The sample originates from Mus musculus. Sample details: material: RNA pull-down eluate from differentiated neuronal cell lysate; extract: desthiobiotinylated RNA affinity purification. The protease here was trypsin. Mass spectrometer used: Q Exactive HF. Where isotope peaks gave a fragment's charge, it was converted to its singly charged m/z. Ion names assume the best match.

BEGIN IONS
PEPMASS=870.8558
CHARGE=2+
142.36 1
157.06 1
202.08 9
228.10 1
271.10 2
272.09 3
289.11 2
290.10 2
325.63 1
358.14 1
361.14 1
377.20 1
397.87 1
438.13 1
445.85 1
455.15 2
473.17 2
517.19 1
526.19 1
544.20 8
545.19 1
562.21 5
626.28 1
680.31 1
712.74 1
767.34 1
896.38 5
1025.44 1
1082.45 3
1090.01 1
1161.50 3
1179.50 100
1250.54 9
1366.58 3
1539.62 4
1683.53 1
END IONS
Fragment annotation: 377.20 -> y3, 680.31 -> y6, 767.34 -> y7, 896.38 -> y8, 1025.44 -> y9, 1082.45 -> y10, 1179.50 -> y11, 1250.54 -> y12, 1539.62 -> y15, 202.08 -> b2, 289.11 -> b3, 562.21 -> b6, 1161.50 -> y11-H2O, 271.10 -> b3-H2O, 272.09 -> b3-NH3, 358.14 -> b4-H2O, 473.17 -> b5-H2O, 544.20 -> b6-H2O, 545.19 -> b6-NH3, 290.10 -> SSD internal, 361.14 -> SSDA internal
Top hit: SNSSDAPGEESSSETEK (firm)
PTMs: none | Precursor error: +0.0 ppm | Explained intensity: 89% | Bond coverage: 10 of 16 | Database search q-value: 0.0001 | From protein: Nucleolar RNA helicase 2 (Ddx21, Q9JIK5) | Residues: 233-249 | Taxon: Mus musculus | Measured neutral mass: 1739.697 Da | Stretches of unproven order: S1-N2, S4-D5, S12-E14, T15-K17